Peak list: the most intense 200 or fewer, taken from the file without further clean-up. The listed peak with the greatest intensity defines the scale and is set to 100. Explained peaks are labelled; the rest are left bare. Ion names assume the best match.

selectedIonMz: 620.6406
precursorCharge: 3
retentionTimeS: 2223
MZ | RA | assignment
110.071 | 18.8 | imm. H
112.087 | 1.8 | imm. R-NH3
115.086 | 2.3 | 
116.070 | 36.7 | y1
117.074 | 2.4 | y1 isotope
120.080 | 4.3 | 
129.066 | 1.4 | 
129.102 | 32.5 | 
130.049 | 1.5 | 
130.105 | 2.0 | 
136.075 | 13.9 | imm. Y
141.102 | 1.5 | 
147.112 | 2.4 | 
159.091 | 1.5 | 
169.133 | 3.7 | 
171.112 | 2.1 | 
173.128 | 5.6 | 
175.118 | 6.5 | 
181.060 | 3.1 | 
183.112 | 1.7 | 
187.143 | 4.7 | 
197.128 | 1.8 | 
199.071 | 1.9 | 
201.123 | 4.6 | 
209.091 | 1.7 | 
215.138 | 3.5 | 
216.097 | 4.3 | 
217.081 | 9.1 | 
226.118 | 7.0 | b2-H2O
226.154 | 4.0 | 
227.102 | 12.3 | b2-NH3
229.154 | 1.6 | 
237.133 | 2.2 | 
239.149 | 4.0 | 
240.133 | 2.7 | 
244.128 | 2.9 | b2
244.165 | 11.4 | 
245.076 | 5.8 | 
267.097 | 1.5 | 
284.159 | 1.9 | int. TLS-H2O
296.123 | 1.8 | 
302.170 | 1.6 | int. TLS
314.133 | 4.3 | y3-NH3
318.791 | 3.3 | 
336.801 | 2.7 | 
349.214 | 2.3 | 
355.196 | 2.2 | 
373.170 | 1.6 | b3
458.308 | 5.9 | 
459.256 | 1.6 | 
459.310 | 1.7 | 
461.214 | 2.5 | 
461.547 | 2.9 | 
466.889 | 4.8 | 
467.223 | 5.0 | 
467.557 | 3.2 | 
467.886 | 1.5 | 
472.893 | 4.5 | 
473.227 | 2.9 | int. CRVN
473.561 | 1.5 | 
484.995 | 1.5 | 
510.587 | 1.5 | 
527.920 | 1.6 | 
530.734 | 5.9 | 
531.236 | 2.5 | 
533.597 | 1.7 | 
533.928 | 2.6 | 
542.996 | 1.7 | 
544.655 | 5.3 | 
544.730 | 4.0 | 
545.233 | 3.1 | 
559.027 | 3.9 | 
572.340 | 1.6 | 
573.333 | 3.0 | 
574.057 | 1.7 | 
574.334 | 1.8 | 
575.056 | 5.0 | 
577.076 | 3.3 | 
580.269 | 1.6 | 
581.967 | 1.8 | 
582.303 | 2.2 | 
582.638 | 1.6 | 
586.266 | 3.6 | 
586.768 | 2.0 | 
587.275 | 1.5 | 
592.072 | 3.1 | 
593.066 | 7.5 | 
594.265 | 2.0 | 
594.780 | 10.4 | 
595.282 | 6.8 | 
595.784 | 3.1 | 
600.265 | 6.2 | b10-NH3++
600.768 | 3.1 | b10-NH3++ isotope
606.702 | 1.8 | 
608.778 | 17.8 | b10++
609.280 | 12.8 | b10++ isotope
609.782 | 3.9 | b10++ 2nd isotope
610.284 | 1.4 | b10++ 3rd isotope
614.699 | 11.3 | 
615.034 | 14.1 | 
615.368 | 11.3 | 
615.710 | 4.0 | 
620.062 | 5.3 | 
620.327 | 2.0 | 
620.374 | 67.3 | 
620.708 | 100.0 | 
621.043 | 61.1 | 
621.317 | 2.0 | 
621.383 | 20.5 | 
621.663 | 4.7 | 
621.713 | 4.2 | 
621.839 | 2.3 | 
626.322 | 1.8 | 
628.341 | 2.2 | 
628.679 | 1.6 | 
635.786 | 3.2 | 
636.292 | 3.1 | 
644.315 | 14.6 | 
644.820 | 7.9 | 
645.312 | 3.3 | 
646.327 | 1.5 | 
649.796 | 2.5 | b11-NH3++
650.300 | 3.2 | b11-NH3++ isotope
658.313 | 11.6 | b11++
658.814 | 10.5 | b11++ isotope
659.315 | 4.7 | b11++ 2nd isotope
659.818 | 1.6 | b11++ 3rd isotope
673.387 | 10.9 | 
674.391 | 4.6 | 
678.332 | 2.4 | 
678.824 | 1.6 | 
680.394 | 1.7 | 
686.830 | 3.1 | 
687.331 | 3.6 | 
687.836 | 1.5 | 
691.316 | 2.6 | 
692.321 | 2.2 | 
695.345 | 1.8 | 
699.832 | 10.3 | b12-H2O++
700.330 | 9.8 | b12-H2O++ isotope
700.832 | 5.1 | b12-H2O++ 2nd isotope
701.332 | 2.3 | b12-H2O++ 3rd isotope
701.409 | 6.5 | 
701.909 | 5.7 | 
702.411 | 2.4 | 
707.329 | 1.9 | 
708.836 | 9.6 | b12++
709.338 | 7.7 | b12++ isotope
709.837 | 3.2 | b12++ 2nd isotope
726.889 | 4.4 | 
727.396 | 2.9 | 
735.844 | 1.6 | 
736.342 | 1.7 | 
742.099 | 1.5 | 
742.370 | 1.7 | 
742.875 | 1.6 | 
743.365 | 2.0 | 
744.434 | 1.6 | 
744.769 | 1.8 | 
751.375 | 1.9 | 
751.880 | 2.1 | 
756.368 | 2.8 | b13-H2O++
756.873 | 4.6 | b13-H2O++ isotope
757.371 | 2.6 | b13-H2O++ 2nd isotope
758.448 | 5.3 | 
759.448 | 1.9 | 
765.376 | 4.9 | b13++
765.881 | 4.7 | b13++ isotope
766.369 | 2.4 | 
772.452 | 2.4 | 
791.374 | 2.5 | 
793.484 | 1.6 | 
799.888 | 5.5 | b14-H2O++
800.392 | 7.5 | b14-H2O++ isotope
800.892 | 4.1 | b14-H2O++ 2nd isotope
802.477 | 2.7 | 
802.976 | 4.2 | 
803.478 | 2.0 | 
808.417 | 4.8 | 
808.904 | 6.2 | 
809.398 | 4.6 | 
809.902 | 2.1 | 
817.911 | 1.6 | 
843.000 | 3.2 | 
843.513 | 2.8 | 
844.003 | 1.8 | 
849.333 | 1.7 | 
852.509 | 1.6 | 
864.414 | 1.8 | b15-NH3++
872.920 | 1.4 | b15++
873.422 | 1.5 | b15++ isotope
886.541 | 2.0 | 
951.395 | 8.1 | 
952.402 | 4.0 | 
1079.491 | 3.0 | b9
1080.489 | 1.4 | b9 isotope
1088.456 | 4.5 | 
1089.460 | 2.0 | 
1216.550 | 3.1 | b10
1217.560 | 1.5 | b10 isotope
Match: KDEYACRVNHVTLSQP
Estimated confidence: confident
Molecular formula: C79H126N24O26S
Calculated monoisotopic mass: 1858.8996 Da
Mass error: +0.2 ppm
Bonds covered: 8 of 15
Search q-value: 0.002
Protein's organism: Homo sapiens
Precursor neutral mass: 1858.900 Da
Order not fixed by the main ion series: K1-D2, Y4-N9, S14-Q15
Apparently also in the isolation window: VRVWRYLKGKDLVAR/3 at m/z 620.38, with y1 (175.118), y4 (458.308), y5 (573.333), y7 (758.448), y8 (886.541)

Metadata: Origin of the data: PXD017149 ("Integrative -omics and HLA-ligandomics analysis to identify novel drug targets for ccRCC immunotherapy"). Species: Homo sapiens. Sample details: material: tumor tissue; clinical group: clear cell renal cell carcinoma; extract: HLA class II peptides (Tü39 and L243 immunoprecipitation). No protease digestion was performed before the peptides were measured. Instrument used: LTQ Orbitrap. Fragmentation used: HCD.